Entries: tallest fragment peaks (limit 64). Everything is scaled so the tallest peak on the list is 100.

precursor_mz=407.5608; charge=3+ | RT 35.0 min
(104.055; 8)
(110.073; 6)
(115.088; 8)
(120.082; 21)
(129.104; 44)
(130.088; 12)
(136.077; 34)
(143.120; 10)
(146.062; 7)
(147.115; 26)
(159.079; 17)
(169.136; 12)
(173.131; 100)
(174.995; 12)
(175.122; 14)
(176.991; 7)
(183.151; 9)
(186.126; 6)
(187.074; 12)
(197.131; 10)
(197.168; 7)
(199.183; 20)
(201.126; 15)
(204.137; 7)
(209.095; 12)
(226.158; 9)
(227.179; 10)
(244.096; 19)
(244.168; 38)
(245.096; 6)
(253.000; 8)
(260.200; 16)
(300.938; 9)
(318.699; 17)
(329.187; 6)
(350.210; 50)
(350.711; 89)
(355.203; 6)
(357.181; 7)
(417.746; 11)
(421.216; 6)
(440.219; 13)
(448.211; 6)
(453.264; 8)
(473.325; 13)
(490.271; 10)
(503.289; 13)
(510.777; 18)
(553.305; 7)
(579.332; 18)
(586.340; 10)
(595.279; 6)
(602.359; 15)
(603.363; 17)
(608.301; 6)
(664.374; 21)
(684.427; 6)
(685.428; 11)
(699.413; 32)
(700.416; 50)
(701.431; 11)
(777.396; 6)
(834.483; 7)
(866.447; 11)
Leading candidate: SLDAGIYKEPK, 0.99
Modifications: none
Molecular formula: C55H89N13O18
Theoretical neutral mass: 1219.6449 Da
Precursor mass error: +12.9 ppm
Intensity explained: 36%
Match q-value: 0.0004
Measured neutral mass: 1219.661 Da
Order taken from the database: S1-L2, G5-I6, Y7-E9
Ions assigned: 129.104 = y(1)-H2O | 130.088 = y(1)-NH3 | 136.077 = imm. Y | 147.115 = y(1) | 173.131 = a(2) | 201.126 = b(2) | 226.158 = y(2)-H2O | 244.096 = internal DAG | 244.168 = y(2) | 355.203 = y(3)-H2O | 357.181 = internal LDAG | 417.746 = y(7)++ | 421.216 = internal YKE | 453.264 = y(8)++ | 510.777 = y(9)++ | 664.374 = y(5) | 834.483 = y(7)
Likely co-fragmented peptide: IPVNELK [z=2] - 260.200 = y(2) | 503.289 = y(4) | 553.305 = b(5) | 602.359 = y(5) | 699.413 = y(6)

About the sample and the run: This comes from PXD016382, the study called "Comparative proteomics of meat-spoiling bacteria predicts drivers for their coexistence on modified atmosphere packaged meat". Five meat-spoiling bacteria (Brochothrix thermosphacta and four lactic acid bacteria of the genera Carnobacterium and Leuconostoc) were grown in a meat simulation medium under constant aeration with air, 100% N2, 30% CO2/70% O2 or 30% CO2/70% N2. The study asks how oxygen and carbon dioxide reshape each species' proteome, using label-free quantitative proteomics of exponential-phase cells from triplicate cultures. Sample conditions: material: bacterial cells; medium: meat simulation medium; time: exponential growth phase. The enzyme used for digestion was trypsin. Spectra were acquired by HCD fragmentation; the instrument was Q Exactive HF-X.